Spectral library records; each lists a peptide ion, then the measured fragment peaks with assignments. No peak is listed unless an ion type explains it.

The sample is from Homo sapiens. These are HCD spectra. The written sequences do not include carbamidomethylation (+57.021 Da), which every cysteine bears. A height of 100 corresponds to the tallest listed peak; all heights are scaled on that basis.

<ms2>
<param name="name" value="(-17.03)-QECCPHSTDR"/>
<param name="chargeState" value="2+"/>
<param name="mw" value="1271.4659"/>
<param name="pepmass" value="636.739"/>
<msms>
  <pt mz="101.071" height="28.9" annotation="imm. Q"/>
  <pt mz="102.055" height="9.6" annotation="imm. E"/>
  <pt mz="110.071" height="20.0" annotation="imm. H"/>
  <pt mz="133.043" height="57.8" annotation="imm. C(cam)"/>
  <pt mz="175.119" height="45.0" annotation="y(1)"/>
  <pt mz="207.123" height="19.0" annotation="int. PH-CO"/>
  <pt mz="213.087" height="4.7" annotation="a(2)"/>
  <pt mz="235.118" height="18.0" annotation="int. PH"/>
  <pt mz="241.081" height="17.8" annotation="b(2)"/>
  <pt mz="290.144" height="5.3" annotation="y(2)"/>
  <pt mz="308.146" height="16.8" annotation="y(5)^2"/>
  <pt mz="347.666" height="9.6" annotation="y(6)-H2O^2"/>
  <pt mz="356.671" height="21.4" annotation="y(6)^2"/>
  <pt mz="373.117" height="4.3" annotation="a(3)"/>
  <pt mz="391.194" height="15.6" annotation="y(3)"/>
  <pt mz="401.111" height="52.2" annotation="b(3)"/>
  <pt mz="436.689" height="4.7" annotation="y(7)^2"/>
  <pt mz="478.225" height="55.7" annotation="y(4)"/>
  <pt mz="615.281" height="23.6" annotation="y(5)"/>
  <pt mz="627.729" height="9.0" annotation="parent-H2O^2"/>
  <pt mz="694.320" height="4.4" annotation="y(6)-H2O"/>
  <pt mz="712.334" height="100.0" annotation="y(6)"/>
  <pt mz="767.253" height="10.8" annotation="a(6)"/>
  <pt mz="795.249" height="12.4" annotation="b(6)"/>
  <pt mz="872.361" height="10.7" annotation="y(7)"/>
</msms>
</ms2>
Conf.: 0.99

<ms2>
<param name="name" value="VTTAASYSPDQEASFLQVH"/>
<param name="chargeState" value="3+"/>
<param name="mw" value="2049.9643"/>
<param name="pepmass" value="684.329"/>
<msms>
  <pt mz="110.072" height="36.8" annotation="imm. H"/>
  <pt mz="120.081" height="34.4" annotation="imm. F"/>
  <pt mz="136.076" height="16.8" annotation="imm. Y"/>
  <pt mz="156.077" height="100.0" annotation="y(1)"/>
  <pt mz="173.092" height="12.9" annotation="int. TA"/>
  <pt mz="173.129" height="22.4" annotation="a(2)"/>
  <pt mz="183.113" height="22.7" annotation="b(2)-H2O"/>
  <pt mz="185.092" height="26.2" annotation="int. SP"/>
  <pt mz="200.140" height="15.8" annotation="int. QV-CO"/>
  <pt mz="201.124" height="25.4" annotation="b(2)"/>
  <pt mz="207.113" height="18.0" annotation="int. SF-CO"/>
  <pt mz="213.087" height="51.5" annotation="int. PD"/>
  <pt mz="223.108" height="10.8" annotation="int. SY-CO"/>
  <pt mz="228.134" height="21.4" annotation="int. QV"/>
  <pt mz="230.114" height="27.3" annotation="int. AAS"/>
  <pt mz="235.107" height="11.6" annotation="int. SF"/>
  <pt mz="237.135" height="13.7" annotation="y(2)-H2O"/>
  <pt mz="242.150" height="24.8" annotation="int. LQ"/>
  <pt mz="251.103" height="8.8" annotation="int. SY"/>
  <pt mz="255.145" height="67.7" annotation="y(2)"/>
  <pt mz="258.108" height="15.8" annotation="int. QE"/>
  <pt mz="274.140" height="9.4" annotation="int. TTA"/>
  <pt mz="284.160" height="23.4" annotation="b(3)-H2O"/>
  <pt mz="341.146" height="62.7" annotation="int. PDQ"/>
  <pt mz="345.176" height="18.2" annotation="int. TTAA"/>
  <pt mz="355.195" height="16.8" annotation="b(4)-H2O"/>
  <pt mz="365.191" height="22.8" annotation="y(3)-H2O"/>
  <pt mz="366.175" height="28.5" annotation="y(3)-NH3"/>
  <pt mz="383.203" height="23.4" annotation="y(3)"/>
  <pt mz="389.220" height="17.8" annotation="int. FLQ"/>
  <pt mz="426.235" height="11.4" annotation="b(5)-H2O"/>
  <pt mz="428.177" height="13.1" annotation="int. SPDQ"/>
  <pt mz="444.245" height="9.3" annotation="b(5)"/>
  <pt mz="470.187" height="22.7" annotation="int. PDQE"/>
  <pt mz="476.249" height="11.0" annotation="int. SFLQ"/>
  <pt mz="496.288" height="55.8" annotation="y(4)"/>
  <pt mz="513.264" height="10.5" annotation="b(6)-H2O"/>
  <pt mz="587.284" height="11.7" annotation="y(10)^2"/>
  <pt mz="643.356" height="28.8" annotation="y(5)"/>
  <pt mz="676.331" height="11.7" annotation="b(7)-H2O"/>
  <pt mz="730.389" height="54.1" annotation="y(6)"/>
  <pt mz="801.424" height="44.5" annotation="y(7)"/>
  <pt mz="912.457" height="9.6" annotation="y(8)-H2O"/>
  <pt mz="930.472" height="13.5" annotation="y(8)"/>
</msms>
</ms2>
Conf.: 0.99

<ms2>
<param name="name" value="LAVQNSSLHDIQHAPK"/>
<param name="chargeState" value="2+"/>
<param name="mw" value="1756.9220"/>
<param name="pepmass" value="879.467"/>
<msms>
  <pt mz="101.071" height="17.4" annotation="imm. Q"/>
  <pt mz="110.071" height="41.1" annotation="imm. H"/>
  <pt mz="129.102" height="20.6" annotation="y(1)-H2O"/>
  <pt mz="147.113" height="22.4" annotation="y(1)"/>
  <pt mz="157.133" height="14.0" annotation="a(2)"/>
  <pt mz="169.097" height="3.9" annotation="int. AP"/>
  <pt mz="185.128" height="49.7" annotation="b(2)"/>
  <pt mz="209.103" height="10.4" annotation="int. HA"/>
  <pt mz="226.154" height="23.7" annotation="y(2)-H2O"/>
  <pt mz="228.134" height="16.8" annotation="int. VQ"/>
  <pt mz="243.108" height="7.5" annotation="int. QN"/>
  <pt mz="244.165" height="100.0" annotation="y(2)"/>
  <pt mz="284.196" height="12.8" annotation="b(3)"/>
  <pt mz="299.170" height="4.3" annotation="int. AVQ"/>
  <pt mz="315.202" height="28.9" annotation="y(3)"/>
  <pt mz="337.161" height="3.9" annotation="int. QHA"/>
  <pt mz="412.255" height="3.6" annotation="b(4)"/>
  <pt mz="452.260" height="13.7" annotation="y(4)"/>
  <pt mz="473.245" height="4.1" annotation="y(8)^2"/>
  <pt mz="580.315" height="9.3" annotation="y(5)"/>
  <pt mz="693.397" height="11.7" annotation="y(6)"/>
  <pt mz="700.363" height="4.3" annotation="b(7)"/>
  <pt mz="722.366" height="11.5" annotation="b(13)^2"/>
  <pt mz="722.863" height="12.4" annotation="b(13)^2 M+1"/>
  <pt mz="729.361" height="13.2" annotation="y(13)-NH3^2"/>
  <pt mz="737.867" height="3.8" annotation="y(13)^2"/>
  <pt mz="757.883" height="9.4" annotation="b(14)^2"/>
  <pt mz="787.408" height="10.1" annotation="y(14)^2"/>
  <pt mz="787.902" height="11.4" annotation="y(14)^2 M+1"/>
  <pt mz="808.427" height="11.2" annotation="y(7)"/>
  <pt mz="870.464" height="3.9" annotation="parent-H2O^2"/>
  <pt mz="870.951" height="8.5" annotation="parent-NH3^2"/>
  <pt mz="945.489" height="22.1" annotation="y(8)"/>
  <pt mz="1041.559" height="8.2" annotation="y(9)-NH3"/>
  <pt mz="1058.554" height="8.2" annotation="y(9)"/>
  <pt mz="1065.519" height="13.0" annotation="b(10)"/>
  <pt mz="1145.596" height="10.3" annotation="y(10)"/>
  <pt mz="1178.598" height="7.7" annotation="b(11)"/>
  <pt mz="1232.630" height="14.6" annotation="y(11)"/>
  <pt mz="1306.675" height="13.5" annotation="b(12)"/>
  <pt mz="1346.680" height="13.6" annotation="y(12)"/>
  <pt mz="1443.708" height="7.5" annotation="b(13)"/>
  <pt mz="1444.721" height="8.0" annotation="b(13) M+1"/>
  <pt mz="1514.735" height="8.5" annotation="b(14)"/>
</msms>
</ms2>
Conf.: 0.99

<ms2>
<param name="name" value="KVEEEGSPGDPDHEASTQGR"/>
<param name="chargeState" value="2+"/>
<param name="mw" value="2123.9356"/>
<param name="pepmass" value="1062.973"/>
<msms>
  <pt mz="101.071" height="5.6" annotation="imm. Q"/>
  <pt mz="175.119" height="18.2" annotation="y(1)"/>
  <pt mz="232.139" height="7.8" annotation="y(2)"/>
  <pt mz="486.258" height="5.0" annotation="b(4)"/>
  <pt mz="615.297" height="7.6" annotation="b(5)"/>
  <pt mz="619.311" height="9.5" annotation="y(6)"/>
  <pt mz="741.335" height="8.5" annotation="b(7)-H2O"/>
  <pt mz="748.356" height="7.6" annotation="y(7)"/>
  <pt mz="759.352" height="34.4" annotation="b(7)"/>
  <pt mz="885.416" height="42.5" annotation="y(8)"/>
  <pt mz="1010.425" height="6.9" annotation="b(10)-H2O"/>
  <pt mz="1028.449" height="57.3" annotation="b(10)"/>
  <pt mz="1053.967" height="21.8" annotation="parent-H2O^2"/>
  <pt mz="1097.495" height="100.0" annotation="y(10)"/>
  <pt mz="1240.527" height="7.4" annotation="b(12)"/>
  <pt mz="1366.588" height="41.6" annotation="y(13)"/>
  <pt mz="1510.636" height="7.2" annotation="y(15)"/>
</msms>
</ms2>
Conf.: 0.99

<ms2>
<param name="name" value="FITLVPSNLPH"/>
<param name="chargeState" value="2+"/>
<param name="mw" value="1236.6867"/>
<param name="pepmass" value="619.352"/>
<msms>
  <pt mz="110.072" height="16.5" annotation="imm. H"/>
  <pt mz="120.081" height="75.8" annotation="imm. F"/>
  <pt mz="156.077" height="24.0" annotation="y(1)"/>
  <pt mz="185.092" height="2.2" annotation="int. PS"/>
  <pt mz="185.165" height="7.7" annotation="int. LV-CO"/>
  <pt mz="187.145" height="17.4" annotation="int. IT-CO"/>
  <pt mz="197.129" height="6.2" annotation="int. VP"/>
  <pt mz="211.145" height="3.5" annotation="int. LP"/>
  <pt mz="213.160" height="4.7" annotation="int. LV"/>
  <pt mz="215.140" height="39.5" annotation="int. IT"/>
  <pt mz="233.165" height="72.8" annotation="a(2)"/>
  <pt mz="235.120" height="33.6" annotation="y(2)-H2O"/>
  <pt mz="253.130" height="100.0" annotation="y(2)"/>
  <pt mz="261.160" height="32.5" annotation="b(2)"/>
  <pt mz="281.125" height="6.3" annotation="int. PSN-H2O"/>
  <pt mz="299.136" height="29.1" annotation="int. PSN"/>
  <pt mz="310.213" height="6.9" annotation="int. LVP"/>
  <pt mz="314.208" height="12.0" annotation="int. TLV"/>
  <pt mz="332.675" height="6.7" annotation="y(6)^2"/>
  <pt mz="344.198" height="44.3" annotation="b(3)-H2O"/>
  <pt mz="362.208" height="36.4" annotation="b(3)"/>
  <pt mz="366.215" height="5.4" annotation="y(3)"/>
  <pt mz="398.206" height="2.3" annotation="int. VPSN"/>
  <pt mz="412.220" height="25.4" annotation="int. PSNL"/>
  <pt mz="447.295" height="2.2" annotation="a(4)"/>
  <pt mz="457.283" height="15.5" annotation="b(4)-H2O"/>
  <pt mz="475.293" height="4.6" annotation="b(4)"/>
  <pt mz="509.274" height="6.8" annotation="int. PSNLP"/>
  <pt mz="567.288" height="5.3" annotation="y(5)"/>
  <pt mz="647.319" height="3.9" annotation="y(6)-NH3"/>
  <pt mz="664.343" height="59.6" annotation="y(6)"/>
  <pt mz="763.411" height="11.6" annotation="y(7)"/>
  <pt mz="977.540" height="6.7" annotation="y(9)"/>
</msms>
</ms2>
Conf.: 0.99

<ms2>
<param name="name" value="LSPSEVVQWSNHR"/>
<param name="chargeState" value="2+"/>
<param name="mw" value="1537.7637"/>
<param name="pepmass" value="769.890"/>
<msms>
  <pt mz="110.072" height="6.2" annotation="imm. H"/>
  <pt mz="157.098" height="6.0" annotation="int. SP-CO"/>
  <pt mz="159.092" height="46.1" annotation="imm. W"/>
  <pt mz="167.082" height="4.7" annotation="int. SP-H2O"/>
  <pt mz="173.129" height="9.5" annotation="a(2)"/>
  <pt mz="175.119" height="16.8" annotation="y(1)"/>
  <pt mz="185.092" height="12.1" annotation="int. SP"/>
  <pt mz="201.124" height="9.5" annotation="b(2)"/>
  <pt mz="228.135" height="4.6" annotation="int. VQ"/>
  <pt mz="296.124" height="14.5" annotation="int. PSE-H2O"/>
  <pt mz="312.178" height="6.4" annotation="y(2)"/>
  <pt mz="314.135" height="24.7" annotation="int. PSE"/>
  <pt mz="316.151" height="5.2" annotation="int. SEV"/>
  <pt mz="385.209" height="10.2" annotation="b(4)"/>
  <pt mz="401.168" height="4.3" annotation="int. SPSE"/>
  <pt mz="413.204" height="26.7" annotation="int. PSEV"/>
  <pt mz="426.222" height="7.3" annotation="y(3)"/>
  <pt mz="496.242" height="4.6" annotation="b(5)-H2O"/>
  <pt mz="512.273" height="9.4" annotation="int. PSEVV"/>
  <pt mz="513.252" height="22.7" annotation="y(4)"/>
  <pt mz="577.790" height="5.3" annotation="y(9)^2"/>
  <pt mz="613.320" height="5.8" annotation="b(6)"/>
  <pt mz="621.305" height="8.1" annotation="y(10)^2"/>
  <pt mz="640.330" height="5.4" annotation="int. PSEVVQ"/>
  <pt mz="660.826" height="6.3" annotation="y(11)-H2O^2"/>
  <pt mz="661.322" height="13.7" annotation="y(11)-NH3^2"/>
  <pt mz="669.832" height="100.0" annotation="y(11)^2"/>
  <pt mz="699.333" height="38.0" annotation="y(5)"/>
  <pt mz="713.346" height="16.1" annotation="y(12)^2"/>
  <pt mz="760.887" height="4.3" annotation="parent-H2O^2"/>
  <pt mz="810.367" height="5.7" annotation="y(6)-NH3"/>
  <pt mz="827.392" height="52.1" annotation="y(6)"/>
  <pt mz="909.438" height="4.5" annotation="y(7)-NH3"/>
  <pt mz="926.460" height="56.0" annotation="y(7)"/>
  <pt mz="1025.530" height="24.7" annotation="y(8)"/>
  <pt mz="1154.572" height="11.9" annotation="y(9)"/>
  <pt mz="1241.605" height="12.0" annotation="y(10)"/>
  <pt mz="1338.656" height="11.0" annotation="y(11)"/>
</msms>
</ms2>
Conf.: 0.99